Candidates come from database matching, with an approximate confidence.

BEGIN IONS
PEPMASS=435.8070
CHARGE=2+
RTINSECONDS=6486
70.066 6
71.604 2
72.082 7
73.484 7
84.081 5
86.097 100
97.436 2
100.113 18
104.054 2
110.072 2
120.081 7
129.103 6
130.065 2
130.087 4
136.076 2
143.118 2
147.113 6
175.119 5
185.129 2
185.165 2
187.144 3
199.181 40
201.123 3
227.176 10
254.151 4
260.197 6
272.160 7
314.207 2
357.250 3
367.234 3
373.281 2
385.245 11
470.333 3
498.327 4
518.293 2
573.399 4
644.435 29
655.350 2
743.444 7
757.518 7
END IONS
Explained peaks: 84.081 = immonium K-NH3 | 86.097 = immonium L/I | 129.103 = y1-H2O | 130.087 = y1-NH3 | 147.113 = y1 | 185.129 = internal LA | 199.181 = a2 | 201.123 = internal SL | 227.176 = b2 | 254.151 = internal LAS-H2O | 260.197 = y2 | 272.160 = internal LAS | 314.207 = y6-NH3++ | 357.250 = a4 | 367.234 = b4-H2O | 373.281 = y3 | 385.245 = b4 | 470.333 = a5 | 498.327 = b5 | 573.399 = y5 | 644.435 = y6 | 757.518 = y7
Putative peptide: LLASLLIK (50%) or LLASILLK (50%)
Measured neutral mass: 869.599 Da

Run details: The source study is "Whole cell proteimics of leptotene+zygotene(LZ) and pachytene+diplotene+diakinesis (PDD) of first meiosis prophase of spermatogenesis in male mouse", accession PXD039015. The biological source of the sample is Mus musculus. The peptides result from digestion with trypsin. The instrument was Q Exactive Plus, and the fragmentation method was HCD.